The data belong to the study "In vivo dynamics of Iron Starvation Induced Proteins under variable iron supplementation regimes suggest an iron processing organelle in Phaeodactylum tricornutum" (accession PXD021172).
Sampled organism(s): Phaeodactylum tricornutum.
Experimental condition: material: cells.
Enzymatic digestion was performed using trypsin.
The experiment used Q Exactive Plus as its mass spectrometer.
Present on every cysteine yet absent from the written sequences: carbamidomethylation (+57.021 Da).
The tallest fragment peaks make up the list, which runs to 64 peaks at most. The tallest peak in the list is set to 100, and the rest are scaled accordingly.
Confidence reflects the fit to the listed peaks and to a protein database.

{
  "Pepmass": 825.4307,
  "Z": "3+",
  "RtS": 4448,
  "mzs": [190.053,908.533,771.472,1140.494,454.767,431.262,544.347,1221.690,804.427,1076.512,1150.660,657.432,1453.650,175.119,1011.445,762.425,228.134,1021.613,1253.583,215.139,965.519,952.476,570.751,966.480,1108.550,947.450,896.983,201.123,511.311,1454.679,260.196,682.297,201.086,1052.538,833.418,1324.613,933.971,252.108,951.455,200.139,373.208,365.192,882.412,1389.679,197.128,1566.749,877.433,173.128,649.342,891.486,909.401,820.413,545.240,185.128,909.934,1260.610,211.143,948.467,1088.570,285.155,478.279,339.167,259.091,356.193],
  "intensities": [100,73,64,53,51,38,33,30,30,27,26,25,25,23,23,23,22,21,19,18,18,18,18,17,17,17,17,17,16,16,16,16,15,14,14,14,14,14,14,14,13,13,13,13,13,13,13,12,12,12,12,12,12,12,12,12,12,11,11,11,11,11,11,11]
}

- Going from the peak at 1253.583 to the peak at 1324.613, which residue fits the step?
  The gap equals 71.030 and corresponds to alanine (A), which has a residue mass of 71.037.

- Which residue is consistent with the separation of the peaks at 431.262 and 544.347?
  The gap equals 113.085 and corresponds to leucine or isoleucine (L/I), which has a residue mass of 113.084.

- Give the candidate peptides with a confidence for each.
  [Acetyl]-M[Oxidation]LNQHSLEEIAEIHNLLGNIK, firm, 99%

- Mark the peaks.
  260.196  y(2)
431.262  y(4)
544.347  y(5)
657.432  y(6)
771.472  y(7)
908.533  y(8)
454.767  y(8) 2+
1021.613  y(9)
511.311  y(9) 2+
1150.660  y(10)
1221.690  y(11)
896.983  y(16) 2+
965.519  y(17) 2+
190.053  b(1)
545.240  b(4)
682.297  b(5)
882.412  b(7)
1011.445  b(8)
1140.494  b(9)
570.751  b(9) 2+
1253.583  b(10)
1324.613  b(11)
1453.650  b(12)
1566.749  b(13)
947.450  b(8)-CH4SO
173.128  int. SL-CO
185.128  int. IA
200.139  int. LN-CO
201.086  int. AE
201.123  int. SL
228.134  int. LN
252.108  int. HN
259.091  int. EE
285.155  int. LGN
356.193  int. LNQ
365.192  int. IHN
478.279  int. IHNL

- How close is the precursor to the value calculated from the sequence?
  The error is +2.7 ppm relative to the theoretical m/z of 825.4284.

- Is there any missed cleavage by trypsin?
  No missed cleavages.

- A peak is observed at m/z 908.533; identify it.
  What appears at m/z 908.533 is y(8), namely the last 8 residues (HNLLGNIK), charge 1+.

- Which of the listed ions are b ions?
  b1, b4, b5, b7, b8, b9, b10, b11, b12 and b13.